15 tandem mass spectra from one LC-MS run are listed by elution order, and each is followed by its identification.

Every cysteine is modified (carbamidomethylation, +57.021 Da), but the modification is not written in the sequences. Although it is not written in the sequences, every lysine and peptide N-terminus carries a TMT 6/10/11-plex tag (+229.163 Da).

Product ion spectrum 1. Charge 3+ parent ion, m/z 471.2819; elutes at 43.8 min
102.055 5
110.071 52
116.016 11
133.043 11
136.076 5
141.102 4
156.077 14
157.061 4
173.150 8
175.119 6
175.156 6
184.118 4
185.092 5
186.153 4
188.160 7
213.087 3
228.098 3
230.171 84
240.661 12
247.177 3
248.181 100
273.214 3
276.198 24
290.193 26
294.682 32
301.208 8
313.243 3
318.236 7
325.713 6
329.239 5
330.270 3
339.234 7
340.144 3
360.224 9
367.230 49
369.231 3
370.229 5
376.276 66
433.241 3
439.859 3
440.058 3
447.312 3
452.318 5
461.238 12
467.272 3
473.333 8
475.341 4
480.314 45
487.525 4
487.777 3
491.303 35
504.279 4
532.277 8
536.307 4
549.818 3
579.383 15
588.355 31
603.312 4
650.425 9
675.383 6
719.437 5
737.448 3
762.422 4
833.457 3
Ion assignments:
m/z 110.071: immonium H
m/z 184.118: b1^2
m/z 185.092: int. SP
m/z 213.087: int. PD
m/z 230.171: cleaved tag
m/z 240.661: b2^2
m/z 290.193: b3^2
m/z 294.682: y3^2
m/z 325.713: b4^2
m/z 339.234: a1
m/z 360.224: b5-18^2
m/z 367.230: b1
m/z 369.231: b5^2
m/z 376.276: y1
m/z 452.318: a2
m/z 480.314: b2
m/z 491.303: y2
m/z 579.383: b3
m/z 588.355: y3
m/z 650.425: b4
m/z 675.383: y4
m/z 719.437: b5-18
m/z 737.448: b5
m/z 762.422: y5
m/z 833.457: y6
Assignment: HLVASSPDK
Match confidence: 0.99
Not ruled out: nothing close

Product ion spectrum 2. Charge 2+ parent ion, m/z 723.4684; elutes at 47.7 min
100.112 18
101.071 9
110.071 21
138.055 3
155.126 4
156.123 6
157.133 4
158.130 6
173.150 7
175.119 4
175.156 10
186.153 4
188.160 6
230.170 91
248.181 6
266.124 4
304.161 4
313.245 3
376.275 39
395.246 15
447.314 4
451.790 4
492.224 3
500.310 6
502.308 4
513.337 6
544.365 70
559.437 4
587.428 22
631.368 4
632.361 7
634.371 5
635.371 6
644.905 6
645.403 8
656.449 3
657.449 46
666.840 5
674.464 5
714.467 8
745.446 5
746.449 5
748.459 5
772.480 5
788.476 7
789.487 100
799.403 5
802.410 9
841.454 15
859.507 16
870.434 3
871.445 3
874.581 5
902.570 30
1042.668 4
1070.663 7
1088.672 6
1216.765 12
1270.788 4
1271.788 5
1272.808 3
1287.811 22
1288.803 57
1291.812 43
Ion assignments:
m/z 230.170: cleaved tag
m/z 376.275: y1
m/z 447.314: y2
m/z 451.790: b4^2
m/z 500.310: b5^2
m/z 544.365: y3
m/z 559.437: a1
m/z 587.428: b1
m/z 656.449: b2-18
m/z 657.449: y4
m/z 674.464: b2
m/z 714.467: p-18^2
m/z 772.480: y5
m/z 789.487: b3
m/z 859.507: y6
m/z 874.581: a4
m/z 902.570: b4
m/z 1042.668: a6
m/z 1070.663: b6
Assignment: KSDIPAK
Match confidence: 0.99
Not ruled out: nothing close

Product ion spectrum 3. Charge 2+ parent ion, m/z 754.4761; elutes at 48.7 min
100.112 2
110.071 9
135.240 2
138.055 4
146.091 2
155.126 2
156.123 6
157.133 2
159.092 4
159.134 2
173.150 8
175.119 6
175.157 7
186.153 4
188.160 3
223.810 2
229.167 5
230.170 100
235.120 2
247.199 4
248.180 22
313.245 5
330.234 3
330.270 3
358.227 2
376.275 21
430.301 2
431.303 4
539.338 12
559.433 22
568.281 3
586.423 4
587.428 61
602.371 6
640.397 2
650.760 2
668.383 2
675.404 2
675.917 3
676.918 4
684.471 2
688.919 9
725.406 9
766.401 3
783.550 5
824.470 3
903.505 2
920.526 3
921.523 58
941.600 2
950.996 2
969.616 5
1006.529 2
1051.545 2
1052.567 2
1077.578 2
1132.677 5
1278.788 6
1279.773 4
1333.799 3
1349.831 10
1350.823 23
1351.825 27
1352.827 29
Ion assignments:
m/z 230.170: cleaved tag
m/z 376.275: y1
m/z 539.338: y2
m/z 559.433: a1
m/z 587.428: b1
m/z 668.383: y3
m/z 725.406: y4
m/z 783.550: b3
m/z 824.470: y5
m/z 903.505: y6-18
m/z 921.523: y6
m/z 969.616: b5
m/z 1132.677: b6
Assignment: KPVGEYK
Match confidence: 0.99
Not ruled out: nothing close

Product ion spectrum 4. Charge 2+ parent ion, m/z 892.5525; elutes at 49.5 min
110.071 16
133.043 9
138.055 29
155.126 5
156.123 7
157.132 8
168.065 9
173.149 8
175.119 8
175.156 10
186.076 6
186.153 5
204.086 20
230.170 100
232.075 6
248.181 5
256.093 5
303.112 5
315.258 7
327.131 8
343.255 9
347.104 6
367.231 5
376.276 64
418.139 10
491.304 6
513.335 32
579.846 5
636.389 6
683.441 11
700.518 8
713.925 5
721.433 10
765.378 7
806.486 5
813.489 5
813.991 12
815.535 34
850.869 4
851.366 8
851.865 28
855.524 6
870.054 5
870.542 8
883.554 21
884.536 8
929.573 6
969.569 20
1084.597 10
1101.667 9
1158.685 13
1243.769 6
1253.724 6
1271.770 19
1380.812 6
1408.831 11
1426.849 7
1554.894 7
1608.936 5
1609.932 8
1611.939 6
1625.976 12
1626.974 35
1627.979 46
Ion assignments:
m/z 110.071: immonium H
m/z 230.170: cleaved tag
m/z 315.258: a1
m/z 343.255: b1
m/z 376.276: y1
m/z 513.335: y2
m/z 579.846: b7^2
m/z 636.389: b8^2
m/z 683.441: y4
m/z 700.518: b2
m/z 721.433: y9^2
m/z 815.535: b3
m/z 855.524: y6
m/z 883.554: p-18^2
m/z 929.573: b4
m/z 969.569: y7
m/z 1084.597: y8
m/z 1101.667: b6
m/z 1158.685: b7
m/z 1243.769: a8
m/z 1271.770: b8
m/z 1408.831: b9
Assignment: LKDNTAGLHK
Match confidence: 0.99
Not ruled out: nothing close

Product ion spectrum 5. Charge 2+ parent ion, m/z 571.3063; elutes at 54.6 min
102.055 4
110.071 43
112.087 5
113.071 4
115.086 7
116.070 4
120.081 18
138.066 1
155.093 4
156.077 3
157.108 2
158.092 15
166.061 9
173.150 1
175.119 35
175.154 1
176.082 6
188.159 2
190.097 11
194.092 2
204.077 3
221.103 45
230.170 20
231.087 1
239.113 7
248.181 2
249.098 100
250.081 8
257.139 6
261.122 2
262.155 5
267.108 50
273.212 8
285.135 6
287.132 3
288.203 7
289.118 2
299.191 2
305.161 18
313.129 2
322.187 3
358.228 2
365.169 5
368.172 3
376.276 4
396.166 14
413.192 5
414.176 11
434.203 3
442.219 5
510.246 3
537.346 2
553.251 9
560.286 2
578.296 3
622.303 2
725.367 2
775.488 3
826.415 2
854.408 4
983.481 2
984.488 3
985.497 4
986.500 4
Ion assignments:
m/z 102.055: immonium E
m/z 112.087: immonium R-17
m/z 120.081: immonium F
m/z 157.108: y1-18
m/z 158.092: y1-17
m/z 175.119: y1
m/z 230.170: cleaved tag
m/z 288.203: y2
m/z 560.286: b4-18
m/z 578.296: b4
m/z 725.367: b5
m/z 826.415: a6
m/z 854.408: b6
Assignment: SSSSFELR
Match confidence: 0.95
Not ruled out: nothing close

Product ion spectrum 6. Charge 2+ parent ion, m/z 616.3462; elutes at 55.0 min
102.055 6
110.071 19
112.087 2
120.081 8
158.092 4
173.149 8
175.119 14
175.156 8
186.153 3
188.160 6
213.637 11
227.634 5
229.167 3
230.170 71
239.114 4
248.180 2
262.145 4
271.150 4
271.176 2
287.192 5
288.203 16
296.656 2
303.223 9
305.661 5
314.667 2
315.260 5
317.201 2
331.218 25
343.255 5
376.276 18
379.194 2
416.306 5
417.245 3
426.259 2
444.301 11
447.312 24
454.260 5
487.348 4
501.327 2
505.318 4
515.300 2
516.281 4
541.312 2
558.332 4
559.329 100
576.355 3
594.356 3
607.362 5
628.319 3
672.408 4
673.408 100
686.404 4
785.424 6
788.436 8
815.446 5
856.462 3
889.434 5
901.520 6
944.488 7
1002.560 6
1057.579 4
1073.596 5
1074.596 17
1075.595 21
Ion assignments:
m/z 102.055: immonium E
m/z 112.087: immonium R-17
m/z 158.092: y1-17
m/z 175.119: y1
m/z 230.170: cleaved tag
m/z 271.176: y2-17
m/z 288.203: y2
m/z 315.260: a1
m/z 343.255: b1
m/z 417.245: y3
m/z 501.327: b3
m/z 686.404: b5
m/z 815.446: b6
m/z 889.434: y8
m/z 944.488: b7
m/z 1057.579: b8
Assignment: ISANAEELR
Match confidence: 0.90
Not ruled out: nothing close
Further peaks fit a co-eluting peptide: TLDPEAK, charge 2, m/z 616.37; its peaks: y1 376.276, b2 444.301, y2 447.312, b3 559.329, y3 576.355, y4 673.408, b5 785.424, y5 788.436, b6 856.462, y6 901.520

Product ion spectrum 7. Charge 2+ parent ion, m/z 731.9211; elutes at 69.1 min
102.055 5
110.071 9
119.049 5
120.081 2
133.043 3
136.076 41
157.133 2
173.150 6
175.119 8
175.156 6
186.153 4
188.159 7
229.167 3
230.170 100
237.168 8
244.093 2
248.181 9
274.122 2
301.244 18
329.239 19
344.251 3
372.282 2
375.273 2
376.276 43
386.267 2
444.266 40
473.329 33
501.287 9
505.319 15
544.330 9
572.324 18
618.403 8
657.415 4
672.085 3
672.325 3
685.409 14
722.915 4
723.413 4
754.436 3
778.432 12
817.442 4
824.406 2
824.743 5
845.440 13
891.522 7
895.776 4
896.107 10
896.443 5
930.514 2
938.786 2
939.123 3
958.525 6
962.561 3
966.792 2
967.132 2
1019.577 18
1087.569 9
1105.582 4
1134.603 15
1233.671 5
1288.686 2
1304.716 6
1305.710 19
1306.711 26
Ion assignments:
m/z 102.055: immonium E
m/z 133.043: immonium C(cam)
m/z 230.170: cleaved tag
m/z 244.093: int. DGA
m/z 274.122: int. LC
m/z 301.244: a1
m/z 329.239: b1
m/z 376.276: y1
m/z 444.266: b2
m/z 501.287: b3
m/z 505.319: y2
m/z 544.330: a4
m/z 572.324: b4
m/z 618.403: y3
m/z 657.415: a5
m/z 685.409: b5
m/z 722.915: p-18^2
m/z 723.413: p-17^2
m/z 778.432: y4
m/z 817.442: a6
m/z 845.440: b6
m/z 891.522: y5
m/z 958.525: b7
m/z 962.561: y6
m/z 1019.577: y7
m/z 1087.569: b8
m/z 1134.603: y8
Assignment: VDGALCIEK
Match confidence: 0.99
Not ruled out: nothing close

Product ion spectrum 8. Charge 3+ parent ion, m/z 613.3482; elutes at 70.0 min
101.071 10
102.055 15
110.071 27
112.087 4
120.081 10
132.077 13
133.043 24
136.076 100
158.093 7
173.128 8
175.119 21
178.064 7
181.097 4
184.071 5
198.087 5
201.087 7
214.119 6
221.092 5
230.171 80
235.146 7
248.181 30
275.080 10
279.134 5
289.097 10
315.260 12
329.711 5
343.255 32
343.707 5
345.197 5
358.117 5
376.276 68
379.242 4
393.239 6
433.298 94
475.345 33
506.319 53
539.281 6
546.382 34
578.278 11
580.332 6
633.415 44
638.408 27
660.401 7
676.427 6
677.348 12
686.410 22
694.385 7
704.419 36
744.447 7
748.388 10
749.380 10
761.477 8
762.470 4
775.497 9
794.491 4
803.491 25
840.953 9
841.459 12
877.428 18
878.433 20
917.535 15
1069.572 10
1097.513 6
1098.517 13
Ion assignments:
m/z 101.071: immonium Q
m/z 133.043: immonium C(cam)
m/z 136.076: immonium Y
m/z 214.119: int. VN
m/z 230.171: cleaved tag
m/z 275.080: int. NC
m/z 289.097: int. CQ
m/z 315.260: a1
m/z 343.255: b1
m/z 376.276: y1
m/z 433.298: y2
m/z 506.319: b2
m/z 546.382: y3
m/z 633.415: y4
m/z 676.427: a4
m/z 686.410: b4-18
m/z 704.419: b4
m/z 744.447: y5-17
m/z 748.388: y11^2
m/z 761.477: y5
m/z 775.497: a5
m/z 803.491: b5
m/z 917.535: b6
Assignment: IYPTVNCQSLGK
Match confidence: 0.99
Not ruled out: nothing close
Further peaks fit a co-eluting peptide: SCTVAEYGVYVK, charge 3, m/z 612.00; its peaks: y2 475.345, b3 578.278, y3 638.408, b4 677.348, b6 877.428, b8 1097.513

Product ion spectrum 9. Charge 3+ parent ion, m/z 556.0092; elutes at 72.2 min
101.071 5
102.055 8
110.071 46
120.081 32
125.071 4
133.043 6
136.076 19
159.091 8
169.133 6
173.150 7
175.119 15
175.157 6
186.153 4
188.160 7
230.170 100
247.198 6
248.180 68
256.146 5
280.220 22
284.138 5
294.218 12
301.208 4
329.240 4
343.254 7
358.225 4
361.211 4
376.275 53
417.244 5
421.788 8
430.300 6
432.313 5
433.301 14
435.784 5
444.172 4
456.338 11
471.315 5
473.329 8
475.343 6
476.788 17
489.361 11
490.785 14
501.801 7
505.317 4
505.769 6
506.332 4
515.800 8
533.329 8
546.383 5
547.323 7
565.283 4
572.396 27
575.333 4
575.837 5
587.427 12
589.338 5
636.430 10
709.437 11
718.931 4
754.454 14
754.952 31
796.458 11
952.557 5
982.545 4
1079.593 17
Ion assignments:
m/z 120.081: immonium F
m/z 133.043: immonium C(cam)
m/z 159.091: immonium W
m/z 230.170: cleaved tag
m/z 294.218: b1^2
m/z 376.275: y1
m/z 435.784: b3^2
m/z 444.172: int. PWC
m/z 489.361: y2
m/z 515.800: b4^2
m/z 587.427: b1
m/z 589.338: b5^2
m/z 636.430: y3
m/z 796.458: y4
m/z 982.545: y5
m/z 1079.593: y6
Assignment: KPWCFIK
Match confidence: 0.99
Not ruled out: nothing close

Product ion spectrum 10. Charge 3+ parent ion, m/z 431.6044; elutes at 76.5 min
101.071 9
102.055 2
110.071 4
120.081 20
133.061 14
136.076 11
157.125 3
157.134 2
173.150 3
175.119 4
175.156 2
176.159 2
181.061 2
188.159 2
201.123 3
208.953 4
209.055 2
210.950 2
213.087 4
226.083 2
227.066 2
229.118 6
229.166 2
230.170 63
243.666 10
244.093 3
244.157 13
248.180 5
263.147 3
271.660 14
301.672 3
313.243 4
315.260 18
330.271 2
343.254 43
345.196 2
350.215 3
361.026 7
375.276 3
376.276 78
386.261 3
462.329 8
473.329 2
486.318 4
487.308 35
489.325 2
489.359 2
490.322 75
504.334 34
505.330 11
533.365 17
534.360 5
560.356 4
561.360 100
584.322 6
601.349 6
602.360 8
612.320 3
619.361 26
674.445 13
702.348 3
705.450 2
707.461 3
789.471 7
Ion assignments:
m/z 101.071: immonium Q
m/z 120.081: immonium F
m/z 201.123: int. LD-28
m/z 229.118: int. LD
m/z 230.170: cleaved tag
m/z 244.093: int. DQ
m/z 244.157: y2-17^2
m/z 301.672: y3-17^2
m/z 315.260: a1
m/z 343.254: b1
m/z 376.276: y1
m/z 462.329: a2
m/z 487.308: y2-17
m/z 490.322: b2
m/z 504.334: y2
m/z 533.365: a3
m/z 561.360: b3
m/z 601.349: y3-18
m/z 619.361: y3
m/z 674.445: b4
m/z 789.471: b5
Assignment: IFALDQK
Match confidence: 0.99
Not ruled out: nothing close

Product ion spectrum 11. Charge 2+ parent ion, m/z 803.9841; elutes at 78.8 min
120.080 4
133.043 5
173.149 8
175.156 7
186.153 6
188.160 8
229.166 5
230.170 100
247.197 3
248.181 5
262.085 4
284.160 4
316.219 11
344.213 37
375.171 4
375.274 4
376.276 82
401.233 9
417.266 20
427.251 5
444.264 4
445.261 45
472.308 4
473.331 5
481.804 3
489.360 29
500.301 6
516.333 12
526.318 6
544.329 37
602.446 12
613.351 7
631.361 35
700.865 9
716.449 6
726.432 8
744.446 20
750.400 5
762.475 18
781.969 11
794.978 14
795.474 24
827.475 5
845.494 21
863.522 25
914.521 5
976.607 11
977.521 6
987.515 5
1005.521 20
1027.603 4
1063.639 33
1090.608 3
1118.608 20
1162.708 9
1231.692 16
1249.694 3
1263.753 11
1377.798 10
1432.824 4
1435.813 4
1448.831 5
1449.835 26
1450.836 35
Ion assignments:
m/z 133.043: immonium C(cam)
m/z 230.170: cleaved tag
m/z 262.085: int. TC
m/z 316.219: a1
m/z 344.213: b1
m/z 375.171: int. LTC
m/z 376.276: y1
m/z 417.266: a2
m/z 427.251: b2-18
m/z 445.261: b2
m/z 489.360: y2
m/z 516.333: a3
m/z 526.318: b3-18
m/z 544.329: b3
m/z 602.446: y3
m/z 613.351: b4-18
m/z 631.361: b4
m/z 716.449: a5
m/z 726.432: b5-18
m/z 744.446: b5
m/z 762.475: y4
m/z 794.978: p-18^2
m/z 795.474: p-17^2
m/z 827.475: b6-18
m/z 845.494: b6
m/z 863.522: y5
m/z 976.607: y6
m/z 987.515: b7-18
m/z 1005.521: b7
m/z 1063.639: y7
m/z 1090.608: a8
m/z 1118.608: b8
m/z 1162.708: y8
m/z 1231.692: b9
m/z 1263.753: y9
Assignment: NTVSLTCLIK
Match confidence: 0.99
Not ruled out: nothing close

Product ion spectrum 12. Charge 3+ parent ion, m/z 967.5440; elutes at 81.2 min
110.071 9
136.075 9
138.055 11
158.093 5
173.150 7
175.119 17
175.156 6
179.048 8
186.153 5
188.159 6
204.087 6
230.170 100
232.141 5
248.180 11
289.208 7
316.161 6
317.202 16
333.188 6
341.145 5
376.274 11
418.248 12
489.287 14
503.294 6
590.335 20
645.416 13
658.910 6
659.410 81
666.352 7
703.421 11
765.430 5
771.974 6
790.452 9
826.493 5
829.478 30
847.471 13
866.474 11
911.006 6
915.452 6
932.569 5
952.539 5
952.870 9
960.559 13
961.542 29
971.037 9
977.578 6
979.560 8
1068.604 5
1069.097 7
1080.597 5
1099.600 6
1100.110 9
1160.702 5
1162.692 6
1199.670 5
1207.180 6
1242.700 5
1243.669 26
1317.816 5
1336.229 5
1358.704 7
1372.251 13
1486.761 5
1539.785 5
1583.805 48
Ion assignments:
m/z 136.075: immonium Y
m/z 158.093: y1-17
m/z 175.119: y1
m/z 230.170: cleaved tag
m/z 232.141: y2
m/z 289.208: a1
m/z 316.161: y3-17
m/z 317.202: b1
m/z 333.188: y3
m/z 341.145: int. PGAD
m/z 418.248: b2
m/z 489.287: b3
m/z 503.294: y5
m/z 590.335: b4
m/z 659.410: b9^2
m/z 666.352: y6
m/z 703.421: b5
m/z 765.430: y7
m/z 771.974: b12^2
m/z 790.452: b6
m/z 829.478: b13^2
m/z 847.471: b7
m/z 866.474: y8
m/z 911.006: b14^2
m/z 932.569: a8
m/z 952.539: b15-18^2
m/z 960.559: b8
m/z 961.542: b15^2
m/z 971.037: y16^2
m/z 979.560: y9
m/z 1068.604: b17^2
m/z 1069.097: b17^2 M+1
m/z 1080.597: y10
m/z 1099.600: y19^2
m/z 1100.110: y19^2 M+1
m/z 1199.670: b19^2
m/z 1243.669: y11
m/z 1317.816: b9
m/z 1358.704: y12
m/z 1486.761: y14
m/z 1583.805: y15
Assignment: STATISGLKPGADYTITVYAVTGR
Match confidence: 0.99
Not ruled out: nothing close

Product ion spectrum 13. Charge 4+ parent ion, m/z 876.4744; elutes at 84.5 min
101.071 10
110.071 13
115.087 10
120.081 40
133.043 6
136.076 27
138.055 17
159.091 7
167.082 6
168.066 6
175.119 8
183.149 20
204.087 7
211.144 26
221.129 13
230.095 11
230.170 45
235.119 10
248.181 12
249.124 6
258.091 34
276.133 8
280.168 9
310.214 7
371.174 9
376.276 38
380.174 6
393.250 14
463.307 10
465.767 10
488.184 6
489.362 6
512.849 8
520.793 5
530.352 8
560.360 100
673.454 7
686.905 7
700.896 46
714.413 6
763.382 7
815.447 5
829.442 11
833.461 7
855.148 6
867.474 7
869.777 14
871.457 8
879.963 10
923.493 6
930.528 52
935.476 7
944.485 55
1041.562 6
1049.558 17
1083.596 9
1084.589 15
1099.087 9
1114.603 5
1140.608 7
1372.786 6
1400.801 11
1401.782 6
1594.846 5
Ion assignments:
m/z 101.071: immonium Q
m/z 120.081: immonium F
m/z 133.043: immonium C(cam)
m/z 183.149: int. PL-28
m/z 211.144: int. PL
m/z 221.129: int. TF-28
m/z 230.095: int. PC-28
m/z 230.170: cleaved tag
m/z 249.124: int. TF
m/z 258.091: int. PC
m/z 276.133: int. QF
m/z 310.214: int. PLV
m/z 371.174: int. PCI
m/z 376.276: y1
m/z 463.307: y2
m/z 465.767: y6^2
m/z 488.184: int. PCTE
m/z 520.793: y7-18^2
m/z 560.360: y3
m/z 673.454: y4
m/z 700.896: b11^2
m/z 829.442: b13^2
m/z 871.457: b14-17^2
m/z 879.963: b14^2
m/z 923.493: y14^2
m/z 930.528: y6
m/z 935.476: b15-18^2
m/z 944.485: b15^2
m/z 1041.562: y7-17
m/z 1049.558: b17^2
m/z 1099.087: b18^2
m/z 1140.608: b19-18^2
m/z 1372.786: a11
m/z 1400.801: b11
Assignment: SILRPSQFGGQPCTEPLVTFQPCIPSK
Match confidence: 0.90
Not ruled out: nothing close

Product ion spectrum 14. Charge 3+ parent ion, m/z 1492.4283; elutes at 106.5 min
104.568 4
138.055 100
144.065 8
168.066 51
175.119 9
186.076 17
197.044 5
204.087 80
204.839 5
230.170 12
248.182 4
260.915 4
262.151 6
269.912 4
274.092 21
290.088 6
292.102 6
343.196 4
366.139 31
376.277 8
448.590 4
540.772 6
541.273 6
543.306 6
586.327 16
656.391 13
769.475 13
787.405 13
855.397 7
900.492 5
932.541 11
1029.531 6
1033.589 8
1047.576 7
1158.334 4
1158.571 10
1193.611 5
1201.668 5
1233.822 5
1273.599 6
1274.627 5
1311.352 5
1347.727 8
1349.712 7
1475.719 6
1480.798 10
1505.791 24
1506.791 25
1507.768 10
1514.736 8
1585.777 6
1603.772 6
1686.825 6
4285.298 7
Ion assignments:
m/z 175.119: y1
m/z 230.170: cleaved tag
m/z 262.151: y2
m/z 343.196: int. ASAI
m/z 543.306: b3
m/z 586.327: y5
m/z 656.391: b4
m/z 769.475: b5
m/z 787.405: y8
m/z 900.492: y9
m/z 932.541: b6
m/z 1029.531: y10
m/z 1033.589: b7
m/z 1158.571: y11
m/z 1201.668: b8-18
m/z 1273.599: y12
m/z 1347.727: b9
m/z 1514.736: y14
m/z 1585.777: y15
m/z 1686.825: y16
Assignment: QGQIIYTWQGAQSTQDEVAASAILTAQLDEELGGSPVQSR
Match confidence: 0.90
Not ruled out: nothing close

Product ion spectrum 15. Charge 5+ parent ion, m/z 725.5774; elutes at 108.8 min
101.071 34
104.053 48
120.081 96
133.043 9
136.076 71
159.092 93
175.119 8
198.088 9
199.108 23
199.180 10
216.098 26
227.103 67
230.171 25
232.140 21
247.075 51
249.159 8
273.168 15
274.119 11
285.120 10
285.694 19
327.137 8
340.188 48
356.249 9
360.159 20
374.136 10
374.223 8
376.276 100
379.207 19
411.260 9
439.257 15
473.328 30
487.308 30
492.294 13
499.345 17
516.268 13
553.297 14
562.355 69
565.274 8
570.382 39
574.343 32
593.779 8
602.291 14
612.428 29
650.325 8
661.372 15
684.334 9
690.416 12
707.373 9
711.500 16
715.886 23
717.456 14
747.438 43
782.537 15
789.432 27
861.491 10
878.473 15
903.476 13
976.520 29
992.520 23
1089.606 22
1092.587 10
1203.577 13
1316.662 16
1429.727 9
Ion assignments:
m/z 101.071: immonium Q
m/z 104.053: immonium M
m/z 136.076: immonium Y
m/z 159.092: immonium W
m/z 198.088: int. SQ-18
m/z 199.108: int. PE-28
m/z 216.098: int. SQ
m/z 227.103: int. PE
m/z 230.171: cleaved tag
m/z 273.168: y2-17^2
m/z 274.119: int. SW
m/z 340.188: int. IPE
m/z 374.223: b2
m/z 376.276: y1
m/z 439.257: int. PELV
m/z 487.308: b3
m/z 553.297: int. PELVN
m/z 562.355: y2
m/z 574.343: b4
m/z 661.372: b5
m/z 690.416: y3
m/z 707.373: y10-17^2
m/z 715.886: y10^2
m/z 747.438: y4
m/z 789.432: b6
m/z 878.473: y5
m/z 903.476: b7
m/z 992.520: y6
m/z 1203.577: b10
m/z 1316.662: b11
Assignment: GSLSSQNQDGILSQSWYIPELVNMGQWK
Match confidence: 0.99
Not ruled out: nothing close

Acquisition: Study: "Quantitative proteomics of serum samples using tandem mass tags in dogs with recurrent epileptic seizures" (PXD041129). The analysed material came from Canis lupus. Serum proteomes of dogs were compared across four groups: healthy controls, idiopathic epilepsy with antiepileptic medication, idiopathic epilepsy without medication, and structural epilepsy. Samples were labeled with TMT six-plex and pooled with an internal standard. Sample conditions: material: serum. Protein cleavage by trypsin. Acquisition was done on Q Exactive.